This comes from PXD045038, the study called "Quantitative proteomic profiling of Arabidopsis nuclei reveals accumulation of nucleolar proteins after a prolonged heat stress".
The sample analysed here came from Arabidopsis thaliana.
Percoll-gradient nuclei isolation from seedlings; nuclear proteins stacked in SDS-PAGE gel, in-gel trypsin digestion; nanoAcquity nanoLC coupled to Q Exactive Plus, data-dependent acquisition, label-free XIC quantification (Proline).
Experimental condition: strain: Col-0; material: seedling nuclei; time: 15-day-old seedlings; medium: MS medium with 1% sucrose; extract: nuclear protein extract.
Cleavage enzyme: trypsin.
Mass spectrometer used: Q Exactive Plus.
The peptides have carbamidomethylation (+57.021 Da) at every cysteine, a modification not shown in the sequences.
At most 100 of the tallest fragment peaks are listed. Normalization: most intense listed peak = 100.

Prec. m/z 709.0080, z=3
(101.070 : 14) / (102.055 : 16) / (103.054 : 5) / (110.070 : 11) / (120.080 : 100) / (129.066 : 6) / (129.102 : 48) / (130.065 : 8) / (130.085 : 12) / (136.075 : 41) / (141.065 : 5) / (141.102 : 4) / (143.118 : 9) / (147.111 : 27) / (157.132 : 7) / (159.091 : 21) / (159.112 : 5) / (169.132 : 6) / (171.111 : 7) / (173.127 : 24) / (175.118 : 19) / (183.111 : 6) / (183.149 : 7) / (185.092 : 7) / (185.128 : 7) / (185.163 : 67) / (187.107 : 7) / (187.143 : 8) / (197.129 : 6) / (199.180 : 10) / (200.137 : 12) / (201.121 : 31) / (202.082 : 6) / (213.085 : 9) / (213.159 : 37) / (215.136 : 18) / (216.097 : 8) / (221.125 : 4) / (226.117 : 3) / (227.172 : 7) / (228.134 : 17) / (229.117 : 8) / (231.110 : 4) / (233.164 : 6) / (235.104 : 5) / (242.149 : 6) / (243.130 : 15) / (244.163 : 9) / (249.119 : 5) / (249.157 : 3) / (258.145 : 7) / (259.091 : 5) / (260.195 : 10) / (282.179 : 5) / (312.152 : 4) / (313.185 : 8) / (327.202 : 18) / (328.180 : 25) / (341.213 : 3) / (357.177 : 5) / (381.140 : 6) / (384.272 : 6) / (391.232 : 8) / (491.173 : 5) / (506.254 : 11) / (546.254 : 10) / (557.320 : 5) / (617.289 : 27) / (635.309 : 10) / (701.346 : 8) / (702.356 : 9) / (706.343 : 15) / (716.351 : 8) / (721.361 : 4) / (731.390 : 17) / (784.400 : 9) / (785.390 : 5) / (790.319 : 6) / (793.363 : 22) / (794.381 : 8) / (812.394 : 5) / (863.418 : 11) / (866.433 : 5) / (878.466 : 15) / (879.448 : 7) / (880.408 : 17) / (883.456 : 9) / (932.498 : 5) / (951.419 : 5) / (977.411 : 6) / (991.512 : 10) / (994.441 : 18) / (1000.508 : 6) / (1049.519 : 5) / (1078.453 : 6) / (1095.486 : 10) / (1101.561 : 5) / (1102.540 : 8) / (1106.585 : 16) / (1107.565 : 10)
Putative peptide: VLNLEEGGAFTNSSAEDMLK (near certain, 99%)
Chemical formula: C90H145N23O34S; Precursor mass error: -1.1 ppm; Share of listed intensity explained: 42%; Bonds covered: 14 of 19; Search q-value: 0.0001; Species: Arabidopsis thaliana; Stretches of unproven order: V1-L2, L4-G8
Fragment annotation: 102.055 [imm. E]; 120.080 [imm. F]; 129.102 [y1-18]; 130.085 [y1-17]; 147.111 [y1]; 185.163 [a2]; 213.159 [b2]; 260.195 [y2]; 327.202 [b3]; 357.177 [internal NLE]; 391.232 [y3]; 506.254 [y4]; 617.289 [y5-18]; 635.309 [y5]; 706.343 [y6]; 793.363 [y7]; 812.394 [b8]; 866.433 [b9-17]; 880.408 [y8]; 883.456 [b9]; 977.411 [y9-17]; 994.441 [y9]; 1078.453 [y10-17]; 1095.486 [y10]